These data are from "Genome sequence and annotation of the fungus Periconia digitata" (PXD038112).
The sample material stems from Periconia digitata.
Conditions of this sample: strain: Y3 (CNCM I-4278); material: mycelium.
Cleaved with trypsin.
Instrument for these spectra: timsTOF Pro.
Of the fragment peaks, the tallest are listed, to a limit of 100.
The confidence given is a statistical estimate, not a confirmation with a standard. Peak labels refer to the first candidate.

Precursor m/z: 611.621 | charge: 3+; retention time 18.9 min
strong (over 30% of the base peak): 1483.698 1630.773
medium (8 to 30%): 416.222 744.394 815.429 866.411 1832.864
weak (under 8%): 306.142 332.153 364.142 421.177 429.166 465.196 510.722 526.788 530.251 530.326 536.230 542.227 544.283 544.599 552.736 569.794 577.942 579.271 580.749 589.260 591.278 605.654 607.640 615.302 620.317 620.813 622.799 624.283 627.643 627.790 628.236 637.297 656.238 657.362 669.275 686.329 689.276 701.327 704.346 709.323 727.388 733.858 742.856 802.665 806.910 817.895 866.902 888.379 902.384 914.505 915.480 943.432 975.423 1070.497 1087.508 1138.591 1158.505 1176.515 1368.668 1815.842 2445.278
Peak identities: 416.222 (y4) | 544.283 (y5) | 657.362 (y6) | 744.394 (y7) | 815.429 (y8) | 914.505 (y9) | 1138.591 (y11) | 569.794 (y11++) | 620.317 (y12++) | 1368.668 (y13) | 1483.698 (y14) | 1630.773 (y15) | 866.411 (y16++) | 577.942 (y16+++) | 465.196 (b4) | 1176.515 (b11) | 709.323 (b13++) | 733.858 (y14-NH3++) | 332.153 (b3-H2O) | 536.230 (b10-H2O++) | 1158.505 (b11-H2O) | 1832.864 (precursor)
Proposed sequence: TTFDETSHVASIQPGSR
ID confidence: 0.99
PTMs: none
Elemental formula: C77H121N23O29
Matched intensity: 76%
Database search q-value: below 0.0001
From protein: FAD-binding PCMH-type domain-containing protein (PDIGIT_LOCUS2715, A0A9W4XFE0)
Position in protein: 126-142
Order taken from the database: S7-H8, P14-R17